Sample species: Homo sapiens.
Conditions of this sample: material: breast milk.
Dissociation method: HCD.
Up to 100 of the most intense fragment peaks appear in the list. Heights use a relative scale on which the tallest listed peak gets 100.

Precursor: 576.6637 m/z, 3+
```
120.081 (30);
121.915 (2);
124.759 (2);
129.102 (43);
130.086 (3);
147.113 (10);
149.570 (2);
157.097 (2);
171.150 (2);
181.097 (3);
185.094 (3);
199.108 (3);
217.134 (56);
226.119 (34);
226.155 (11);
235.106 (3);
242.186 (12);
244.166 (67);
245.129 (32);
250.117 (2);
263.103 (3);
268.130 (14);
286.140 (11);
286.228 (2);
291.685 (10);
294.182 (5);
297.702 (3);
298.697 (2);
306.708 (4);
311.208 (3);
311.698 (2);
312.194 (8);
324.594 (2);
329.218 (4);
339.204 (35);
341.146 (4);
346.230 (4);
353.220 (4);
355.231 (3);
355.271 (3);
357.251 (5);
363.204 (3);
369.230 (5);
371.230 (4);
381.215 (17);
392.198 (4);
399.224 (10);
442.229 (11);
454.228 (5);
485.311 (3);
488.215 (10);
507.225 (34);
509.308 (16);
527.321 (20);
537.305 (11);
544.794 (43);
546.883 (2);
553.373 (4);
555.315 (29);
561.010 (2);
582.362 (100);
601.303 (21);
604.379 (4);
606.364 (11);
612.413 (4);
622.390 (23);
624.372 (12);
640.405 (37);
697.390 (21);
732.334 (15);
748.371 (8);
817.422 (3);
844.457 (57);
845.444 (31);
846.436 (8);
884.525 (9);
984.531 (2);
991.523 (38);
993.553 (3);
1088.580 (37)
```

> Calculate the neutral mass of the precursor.
Applying (m/z − 1.00728) × 3 yields 1726.969 Da.

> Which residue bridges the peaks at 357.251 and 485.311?
The separation is 128.060, consistent with glutamine (Q) at residue mass 128.059.

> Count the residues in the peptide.
Peptide length = 15 residues.

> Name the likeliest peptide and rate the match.
LKSPTIPFFDPQIPK
ID confidence: 99%

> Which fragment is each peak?
| m/z | ion |
|---|---|
| 582.362 | y5 |
| 244.166 | y2 |
| 844.457 | y7 |
| 217.134 | int PF-CO |
| 129.102 | y1-H2O |
| 544.794 | y9²⁺ |
| 991.523 | y8 |
| 640.405 | b6 |
| 1088.580 | y9 |
| 339.204 | int PQI |
| 507.225 | int PFFD |
| 226.119 | int PQ |
| 245.129 | int PF |
| 120.081 | immonium F |
| 622.390 | b6-H2O |
| 697.390 | y6 |
| 527.321 | b5 |
| 509.308 | b5-H2O |
| 732.334 | int PFFDPQ |
| 268.130 | int SPT-H2O |
| 242.186 | b2 |
| 226.155 | y2-H2O |
| 286.140 | int SPT |
| 291.685 | y5²⁺ |
| 488.215 | int FDPQ |
| 147.113 | y1 |
| 399.224 | int SPTI |
| 884.525 | b8 |
| 312.194 | b3-NH3 |
| 357.251 | y3 |
| 454.228 | int DPQI |
| 369.230 | b7²⁺ |
| 392.198 | int PFF |
| 612.413 | a6 |
| 329.218 | b3 |
| 341.146 | int DPQ |
| 199.108 | int PT |
| 263.103 | int FD |
| 130.086 | y1-NH3 |
| 311.208 | b3-H2O |
| 181.097 | int PT-H2O |
| 185.094 | int SP |
| 235.106 | int FD-CO |
| 485.311 | y4 |
| 311.698 | b6-H2O²⁺ |
| 157.097 | int SP-CO |

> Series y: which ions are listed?
y1, y2, y3, y4, y5, y6, y7, y8 and y9.

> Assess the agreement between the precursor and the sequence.
Theoretical m/z 576.6625; mass error +2.0 ppm.